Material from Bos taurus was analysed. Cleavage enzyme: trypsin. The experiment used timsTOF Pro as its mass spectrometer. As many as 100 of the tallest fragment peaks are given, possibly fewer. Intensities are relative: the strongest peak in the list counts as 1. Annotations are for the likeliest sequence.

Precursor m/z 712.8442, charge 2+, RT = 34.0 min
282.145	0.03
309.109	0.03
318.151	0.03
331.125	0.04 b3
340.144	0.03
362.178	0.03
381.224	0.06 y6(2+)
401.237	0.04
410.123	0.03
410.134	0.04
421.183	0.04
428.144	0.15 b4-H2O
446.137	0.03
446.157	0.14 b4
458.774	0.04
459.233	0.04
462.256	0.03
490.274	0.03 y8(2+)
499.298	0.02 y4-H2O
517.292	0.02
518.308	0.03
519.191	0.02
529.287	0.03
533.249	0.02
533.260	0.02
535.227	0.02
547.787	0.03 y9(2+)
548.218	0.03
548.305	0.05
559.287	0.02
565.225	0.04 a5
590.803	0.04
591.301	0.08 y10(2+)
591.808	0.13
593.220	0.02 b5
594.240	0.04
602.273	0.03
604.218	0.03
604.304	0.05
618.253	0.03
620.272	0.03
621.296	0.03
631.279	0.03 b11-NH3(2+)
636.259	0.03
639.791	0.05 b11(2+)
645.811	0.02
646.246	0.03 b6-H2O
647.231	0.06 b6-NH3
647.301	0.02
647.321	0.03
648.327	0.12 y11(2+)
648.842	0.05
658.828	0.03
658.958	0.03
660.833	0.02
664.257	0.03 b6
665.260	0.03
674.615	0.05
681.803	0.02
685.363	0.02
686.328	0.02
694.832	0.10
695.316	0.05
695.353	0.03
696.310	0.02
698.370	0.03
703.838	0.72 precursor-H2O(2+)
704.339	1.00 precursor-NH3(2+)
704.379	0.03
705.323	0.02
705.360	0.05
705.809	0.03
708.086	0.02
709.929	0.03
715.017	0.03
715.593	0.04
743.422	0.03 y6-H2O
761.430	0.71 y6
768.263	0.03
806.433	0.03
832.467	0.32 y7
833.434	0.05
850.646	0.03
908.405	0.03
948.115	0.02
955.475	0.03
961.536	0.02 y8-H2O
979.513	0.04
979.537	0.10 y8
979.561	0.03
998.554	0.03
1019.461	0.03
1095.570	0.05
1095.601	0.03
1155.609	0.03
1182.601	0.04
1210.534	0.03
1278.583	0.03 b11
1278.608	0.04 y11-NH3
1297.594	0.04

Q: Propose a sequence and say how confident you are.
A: ENSDFAPFRVDK, probability 99%